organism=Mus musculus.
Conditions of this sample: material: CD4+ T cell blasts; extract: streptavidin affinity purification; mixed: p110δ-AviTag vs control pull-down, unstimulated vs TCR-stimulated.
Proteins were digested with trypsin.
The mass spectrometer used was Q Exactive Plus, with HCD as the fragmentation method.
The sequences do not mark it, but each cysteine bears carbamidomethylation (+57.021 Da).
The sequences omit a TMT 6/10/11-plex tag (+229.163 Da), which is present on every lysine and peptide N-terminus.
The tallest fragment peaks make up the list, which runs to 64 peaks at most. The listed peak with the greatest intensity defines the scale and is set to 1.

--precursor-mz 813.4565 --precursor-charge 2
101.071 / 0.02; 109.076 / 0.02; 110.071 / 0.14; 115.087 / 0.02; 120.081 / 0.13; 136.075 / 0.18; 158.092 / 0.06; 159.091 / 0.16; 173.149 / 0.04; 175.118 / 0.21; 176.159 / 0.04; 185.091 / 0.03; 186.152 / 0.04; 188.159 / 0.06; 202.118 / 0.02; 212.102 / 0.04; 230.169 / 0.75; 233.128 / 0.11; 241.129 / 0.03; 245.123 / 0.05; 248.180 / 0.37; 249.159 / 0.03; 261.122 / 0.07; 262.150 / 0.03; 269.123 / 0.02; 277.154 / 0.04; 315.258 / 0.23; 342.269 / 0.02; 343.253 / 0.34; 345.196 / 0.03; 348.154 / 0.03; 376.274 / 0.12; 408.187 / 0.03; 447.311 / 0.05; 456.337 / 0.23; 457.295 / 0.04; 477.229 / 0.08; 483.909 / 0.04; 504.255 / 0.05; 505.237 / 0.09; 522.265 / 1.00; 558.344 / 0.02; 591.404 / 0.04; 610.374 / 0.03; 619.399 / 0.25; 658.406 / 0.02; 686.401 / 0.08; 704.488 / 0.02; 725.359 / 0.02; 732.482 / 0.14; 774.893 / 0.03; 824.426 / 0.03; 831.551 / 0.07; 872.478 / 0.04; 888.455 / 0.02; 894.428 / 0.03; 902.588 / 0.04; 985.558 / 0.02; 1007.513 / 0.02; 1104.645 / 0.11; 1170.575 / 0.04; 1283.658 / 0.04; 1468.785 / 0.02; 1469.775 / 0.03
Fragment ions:
175.118	y1 +R
262.150	y2 +S
522.265	y4 +PY
894.428	y8
1007.513	y9 +I
504.255	y9++
1170.575	y10 +Y
1283.658	y11 +L
343.253	b1 +I
456.337	b2 +L
619.399	b3 +Y
732.482	b4 +I
831.551	b5 +V
902.588	b6 +A
1104.645	b8 +SD
158.092	y1-NH3
245.123	y2-NH3
408.187	y3-NH3
505.237	y4-NH3
315.258	a1
591.404	a3
704.488	a4
233.128	PY-CO internal
249.159	LY-CO internal
261.122	PY internal
277.154	LY internal
348.154	PYS internal
136.075	imm(Y)
230.169	tag ion
Sequences that fit:
#1 ILYIVASDPYSR - 99%
Chemical formula: C73[13C]4H121N16[15N]O21
Mass error: -2.6 ppm
Backbone bonds with an ion: 9 of 11
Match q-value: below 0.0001
Protein's organism: Mus musculus
Observed mass: 1624.898 Da